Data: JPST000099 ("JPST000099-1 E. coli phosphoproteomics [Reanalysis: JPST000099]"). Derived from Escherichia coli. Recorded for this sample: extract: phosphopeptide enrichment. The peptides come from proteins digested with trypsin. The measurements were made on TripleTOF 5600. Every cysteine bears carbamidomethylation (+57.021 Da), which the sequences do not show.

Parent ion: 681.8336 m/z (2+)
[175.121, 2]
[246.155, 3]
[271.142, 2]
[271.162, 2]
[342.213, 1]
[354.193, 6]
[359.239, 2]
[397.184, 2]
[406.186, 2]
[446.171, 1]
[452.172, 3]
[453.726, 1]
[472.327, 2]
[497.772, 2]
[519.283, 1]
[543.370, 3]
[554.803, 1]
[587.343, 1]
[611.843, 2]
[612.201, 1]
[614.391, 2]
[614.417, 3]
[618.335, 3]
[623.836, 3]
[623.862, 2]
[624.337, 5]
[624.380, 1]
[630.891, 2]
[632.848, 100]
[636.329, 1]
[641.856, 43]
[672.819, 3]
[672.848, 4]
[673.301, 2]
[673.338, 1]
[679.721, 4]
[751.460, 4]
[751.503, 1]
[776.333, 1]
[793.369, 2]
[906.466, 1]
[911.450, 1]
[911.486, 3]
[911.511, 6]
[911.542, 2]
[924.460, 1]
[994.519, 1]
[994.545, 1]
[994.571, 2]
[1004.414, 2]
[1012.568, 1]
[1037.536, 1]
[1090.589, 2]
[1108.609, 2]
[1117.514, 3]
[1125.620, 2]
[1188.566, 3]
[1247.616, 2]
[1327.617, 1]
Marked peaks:
175.12: y_1
246.16: y_2
359.24: y_3
472.33: y_4
543.37: y_5
614.39: y_6
751.46: y_7
911.49: y_8
452.17: b_4
612.20: b_5
446.17: b_8 2+
1004.41: b_9
1117.51: b_10
342.21: y_3-NH3
994.52: y_9-H3PO4
497.77: y_9-H3PO4 2+
354.19: b_4-H3PO4
793.37: b_8-H3PO4
397.18: b_8-H3PO4 2+
453.73: b_9-H3PO4 2+
632.85: prec-H3PO4 2+
672.82: prec-H2O 2+
673.30: prec-NH3 2+
Interpretation: GGRT(ph)CHAAIIAR
Confidence: very strong
Calculated mass: 1361.6388 Da; Explained intensity: 57%; Bonds covered: 8 of 11; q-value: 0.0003; Protein: Phosphoenolpyruvate synthase (ppsA, P23538); Taxon: Escherichia coli; Order not shown by the fragments: G1-T4